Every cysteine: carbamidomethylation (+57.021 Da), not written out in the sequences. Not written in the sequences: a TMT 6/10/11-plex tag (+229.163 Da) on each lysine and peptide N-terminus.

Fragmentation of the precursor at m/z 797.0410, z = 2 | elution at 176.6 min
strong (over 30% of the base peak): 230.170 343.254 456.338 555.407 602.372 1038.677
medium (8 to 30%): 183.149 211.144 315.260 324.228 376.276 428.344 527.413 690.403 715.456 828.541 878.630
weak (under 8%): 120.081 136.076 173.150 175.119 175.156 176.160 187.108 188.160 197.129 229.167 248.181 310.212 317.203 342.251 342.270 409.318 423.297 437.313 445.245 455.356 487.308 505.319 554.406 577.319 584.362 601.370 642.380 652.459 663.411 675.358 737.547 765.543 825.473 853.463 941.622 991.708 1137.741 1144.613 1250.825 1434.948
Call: LLVPILLPEK [99%]
Molecular formula: C72[13C]8H139N13[15N]2O17
Calculated monoisotopic mass: 1592.0682 Da
Precursor error: -0.5 ppm
Matched intensity: 88%
Bond coverage: 9 of 9
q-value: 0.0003
Source protein: Mannose-P-dolichol utilization defect 1 protein (MPDU1, O75352)
Location: 12-21
Taxon: Homo sapiens
Measured neutral mass: 1592.067 Da
Fragment assignments:
| m/z | ion |
|---|---|
| 183.149 | int PI-28 |
| 197.129 | int VP |
| 211.144 | int PI |
| 230.170 | intact tag |
| 310.212 | int LVP |
| 315.260 | a1 |
| 324.228 | int PIL |
| 343.254 | b1 |
| 376.276 | y1 |
| 423.297 | int LVPI |
| 428.344 | a2 |
| 437.313 | int PILL |
| 456.338 | b2 |
| 487.308 | y2-18 |
| 505.319 | y2 |
| 527.413 | a3 |
| 555.407 | b3 |
| 584.362 | y3-18 |
| 602.372 | y3 |
| 652.459 | b4 |
| 663.411 | int PILLPE |
| 715.456 | y4 |
| 737.547 | a5 |
| 765.543 | b5 |
| 828.541 | y5 |
| 878.630 | b6 |
| 941.622 | y6 |
| 991.708 | b7 |
| 1038.677 | y7 |
| 1137.741 | y8 |
| 1250.825 | y9 |

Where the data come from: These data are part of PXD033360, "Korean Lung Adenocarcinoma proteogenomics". Sample organism: Homo sapiens. Proteins were digested with trypsin. Note that the data were acquired on Q Exactive with HCD fragmentation.